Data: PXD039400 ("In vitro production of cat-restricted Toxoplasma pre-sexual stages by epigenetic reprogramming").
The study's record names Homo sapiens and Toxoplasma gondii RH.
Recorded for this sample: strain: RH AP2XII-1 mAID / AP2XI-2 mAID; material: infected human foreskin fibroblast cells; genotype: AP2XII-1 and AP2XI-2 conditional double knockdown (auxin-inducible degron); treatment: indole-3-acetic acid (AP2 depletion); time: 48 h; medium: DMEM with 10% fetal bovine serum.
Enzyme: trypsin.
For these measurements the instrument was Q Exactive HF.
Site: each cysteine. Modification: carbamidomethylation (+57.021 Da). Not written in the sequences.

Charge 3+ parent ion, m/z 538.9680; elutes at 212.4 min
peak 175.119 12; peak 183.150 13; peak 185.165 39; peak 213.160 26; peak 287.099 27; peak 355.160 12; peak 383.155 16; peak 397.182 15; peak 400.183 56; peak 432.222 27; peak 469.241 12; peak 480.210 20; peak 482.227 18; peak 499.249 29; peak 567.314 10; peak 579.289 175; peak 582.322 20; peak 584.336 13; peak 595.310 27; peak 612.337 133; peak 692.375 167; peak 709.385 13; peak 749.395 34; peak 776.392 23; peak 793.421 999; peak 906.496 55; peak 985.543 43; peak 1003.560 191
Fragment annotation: y(1)+ +R 175.119, y(7)+ 793.421, y(8)+ +L 906.496, y(9)+ +P 1003.560, b(6)+ 612.337, b(13)++ 692.375, y(7)-NH3+ 776.392, y(9)-H2O+ 985.543, b(6)-NH3+ 595.310
Peptide: EGLRVGPLLSPLEGR plus a sodium ion in place of a proton (+21.982 Da), site not determined
Probability: 0.40
Precursor neutral mass: 1613.882 Da